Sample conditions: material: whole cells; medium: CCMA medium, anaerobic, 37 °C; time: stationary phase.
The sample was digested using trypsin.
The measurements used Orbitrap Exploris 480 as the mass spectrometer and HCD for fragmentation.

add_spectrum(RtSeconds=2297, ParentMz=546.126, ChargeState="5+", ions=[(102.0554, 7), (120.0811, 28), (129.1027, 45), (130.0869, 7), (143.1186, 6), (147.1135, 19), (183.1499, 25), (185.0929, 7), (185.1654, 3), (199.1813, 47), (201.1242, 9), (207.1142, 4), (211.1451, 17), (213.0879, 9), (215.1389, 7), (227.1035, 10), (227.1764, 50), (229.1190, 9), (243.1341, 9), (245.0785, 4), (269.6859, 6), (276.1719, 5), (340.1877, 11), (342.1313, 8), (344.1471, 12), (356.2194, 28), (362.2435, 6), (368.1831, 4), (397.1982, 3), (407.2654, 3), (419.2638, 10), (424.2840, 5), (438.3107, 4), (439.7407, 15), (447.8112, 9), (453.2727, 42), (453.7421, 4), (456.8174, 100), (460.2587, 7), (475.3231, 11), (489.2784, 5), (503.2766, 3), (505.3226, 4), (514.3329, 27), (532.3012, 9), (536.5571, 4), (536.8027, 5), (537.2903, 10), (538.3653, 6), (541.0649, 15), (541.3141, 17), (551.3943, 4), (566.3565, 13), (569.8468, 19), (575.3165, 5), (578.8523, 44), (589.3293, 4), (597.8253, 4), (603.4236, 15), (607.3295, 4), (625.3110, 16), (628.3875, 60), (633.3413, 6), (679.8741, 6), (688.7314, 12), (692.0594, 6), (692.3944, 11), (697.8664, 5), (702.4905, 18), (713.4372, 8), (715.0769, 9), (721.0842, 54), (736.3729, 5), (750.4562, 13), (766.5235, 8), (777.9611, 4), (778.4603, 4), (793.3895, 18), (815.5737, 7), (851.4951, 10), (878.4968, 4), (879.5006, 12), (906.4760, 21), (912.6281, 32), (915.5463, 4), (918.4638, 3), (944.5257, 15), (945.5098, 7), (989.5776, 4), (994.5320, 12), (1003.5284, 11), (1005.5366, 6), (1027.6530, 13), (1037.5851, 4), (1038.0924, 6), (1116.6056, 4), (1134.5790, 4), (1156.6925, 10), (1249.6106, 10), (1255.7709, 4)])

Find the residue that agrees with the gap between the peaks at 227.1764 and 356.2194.
The residue matching the gap of 129.0430 is glutamate (E), residue mass 129.0426.

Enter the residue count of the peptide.
It has 24 residues.

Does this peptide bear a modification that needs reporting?
The answer is no.

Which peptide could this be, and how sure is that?
ILEPLPSFKFEGIVEDPLVKLSKK
Reliability: high, 99%
Close rivals: none

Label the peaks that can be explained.
456.82  y8^2
628.39  y11^2
721.08  y19^3
227.18  b2
199.18  a2
129.10  y1-H2O
578.85  y10^2
453.27  b4
912.63  y8
120.08  imm F
356.22  b3
514.33  y9^2
183.15  internal-PL-CO
147.11  y1
569.85  y10-H2O^2
702.49  y6
211.15  internal-PL
603.42  y5
566.36  b5
1027.65  y9
688.73  y18^3
879.50  b8-H2O
344.15  internal-VED
340.19  internal-LEP
475.32  y4
419.26  y11^3
1156.69  y10
851.50  y15^2
227.10  internal-EP
201.12  internal-LS
229.12  internal-VE
447.81  y8-H2O^2
213.09  internal-DP
243.13  internal-LE
713.44  y13^2
342.13  internal-EDP
815.57  y7
460.26  internal-PSFK
185.09  internal-PS
130.09  y1-NH3
215.14  internal-LE-CO
102.06  imm E
362.24  y3
679.87  b12^2
538.37  a5
736.37  internal-PSFKFE
276.17  internal-FK
245.08  internal-ED
778.46  y14^2 iso1
1255.77  y11
915.55  y16^2
607.33  internal-PSFKF
777.96  y14^2
505.32  y9-H2O^2
551.39  internal-PLVKL
438.31  internal-PLVK

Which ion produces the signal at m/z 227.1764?
The peak at m/z 227.1764 is assigned to b2, which represents the first 2 residues (IL), charge 1+.

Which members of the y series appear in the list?
y1, y3, y4, y5, y6, y7, y8, y9, y10, y11, y13, y14, y15, y16, y18 and y19.

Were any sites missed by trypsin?
3 (after K9, K20 and K23).

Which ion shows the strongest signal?
The signal at m/z 456.8174 is annotated y8^2: the last 8 residues (PLVKLSKK), charge 2+.